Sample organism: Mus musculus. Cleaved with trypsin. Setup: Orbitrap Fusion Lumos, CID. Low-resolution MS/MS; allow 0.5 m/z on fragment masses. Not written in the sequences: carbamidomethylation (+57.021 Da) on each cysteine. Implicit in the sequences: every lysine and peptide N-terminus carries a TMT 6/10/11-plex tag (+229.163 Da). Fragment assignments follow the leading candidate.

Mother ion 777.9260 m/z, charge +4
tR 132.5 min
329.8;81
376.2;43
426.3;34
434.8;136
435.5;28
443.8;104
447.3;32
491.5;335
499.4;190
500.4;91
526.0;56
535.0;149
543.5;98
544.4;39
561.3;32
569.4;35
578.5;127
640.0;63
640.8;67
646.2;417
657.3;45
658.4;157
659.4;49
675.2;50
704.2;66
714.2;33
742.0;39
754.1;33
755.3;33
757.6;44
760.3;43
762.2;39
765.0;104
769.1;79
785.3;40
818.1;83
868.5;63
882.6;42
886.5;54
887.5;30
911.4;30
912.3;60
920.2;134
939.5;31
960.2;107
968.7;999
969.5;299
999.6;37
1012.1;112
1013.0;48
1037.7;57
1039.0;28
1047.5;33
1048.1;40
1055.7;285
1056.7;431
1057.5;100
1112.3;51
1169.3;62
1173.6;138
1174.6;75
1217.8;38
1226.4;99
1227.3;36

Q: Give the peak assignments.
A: y1 376.2, y2 447.3, y3 561.3, y4 658.4, y4²⁺ 329.8, y7²⁺ 499.4, y8²⁺ 535.0, y16²⁺ 920.2, y17²⁺ 968.7, y17³⁺ 646.2, y19²⁺ 1055.7, y20²⁺ 1112.3, y22³⁺ 818.1, b3 543.5, b4 657.3, b5 785.3, b6 886.5, b6²⁺ 443.8, b7 999.6, b9 1173.6, b19²⁺ 1056.7, b21²⁺ 1169.3, b22²⁺ 1226.4, b6-H2O 868.5, y18²⁺ or b18-H2O²⁺ 1012.1, y4 M+1 659.4, b6 M+1 887.5, b9 M+1 1174.6

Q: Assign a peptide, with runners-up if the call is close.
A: SLINQTLSSPPPPHGDLGAPQNPNAK
Estimated confidence: 99%

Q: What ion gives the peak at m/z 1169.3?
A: The peak at m/z 1169.3 is assigned to b21²⁺, which represents the first 21 residues (SLINQTLSSPPPPHGDLGAPQ), charge 2+.

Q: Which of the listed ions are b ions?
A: b3, b4, b5, b6, b7, b9, b19, b21 and b22.